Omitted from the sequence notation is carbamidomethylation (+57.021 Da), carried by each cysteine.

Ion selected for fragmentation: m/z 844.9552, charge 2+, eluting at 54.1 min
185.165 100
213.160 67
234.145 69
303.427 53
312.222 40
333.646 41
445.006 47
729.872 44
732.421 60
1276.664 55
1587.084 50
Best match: LVEAGETEKGLNTLSK [90%]
PTMs: none
Precursor mass error: -2.0 ppm
Bonds covered: 4 of 15
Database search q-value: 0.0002
Protein: Tetratricopeptide repeat protein (BATR1942_09165, A0ABM5LXW7)
Residues: 11-26
Species: Bacillus atrophaeus
Measured neutral mass: 1687.896 Da
Stretches of unproven order: L1-V2, E3-A4, G5-K9, G10-L14, S15-K16
Identified fragments:
- 234.145: y2
- 732.421: y7
- 1276.664: y12
- 213.160: b2
- 729.872: y14-H2O²⁺
- 185.165: a2

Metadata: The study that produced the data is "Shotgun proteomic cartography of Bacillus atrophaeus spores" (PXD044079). The material is from Bacillus atrophaeus ATCC 9372. Sample conditions: strain: ATCC 9372; material: spores; extract: SDS-PAGE single band, trypsin digest. Peptides were generated by digestion with trypsin. For these measurements the instrument was Q Exactive HF.